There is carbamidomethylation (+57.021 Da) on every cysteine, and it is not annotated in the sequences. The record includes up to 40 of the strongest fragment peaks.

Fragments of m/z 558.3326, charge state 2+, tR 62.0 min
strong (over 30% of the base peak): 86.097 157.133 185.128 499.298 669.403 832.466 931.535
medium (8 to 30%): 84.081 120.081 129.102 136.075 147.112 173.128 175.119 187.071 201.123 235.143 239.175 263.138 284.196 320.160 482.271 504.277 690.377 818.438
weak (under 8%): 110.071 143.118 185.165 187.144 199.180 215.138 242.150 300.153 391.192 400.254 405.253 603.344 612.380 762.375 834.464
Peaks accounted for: b2 at 185.128; y7 at 832.466; y4 at 499.298; immonium L/I at 86.097; y6 at 669.403; a2 at 157.133; y8 at 931.535; b3 at 284.196; immonium Y at 136.075; internal VY-CO at 235.143; internal VYG at 320.160; y1 at 175.119; b5 at 504.277; y4-NH3 at 482.271; internal VY at 263.138; y5 at 612.380
Top candidate: AIVYGIPINR (99%)
Theoretical neutral mass: 1114.6499 Da
Backbone bonds with an ion: 6 of 9
Taxon: Nasonia vitripennis
Stretches of unproven order: A1-I2, P7-N9

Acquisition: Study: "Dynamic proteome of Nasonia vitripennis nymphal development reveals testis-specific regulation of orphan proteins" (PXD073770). Sample species: Nasonia vitripennis. Protease used: trypsin. Note that the instrument was Q Exactive HF.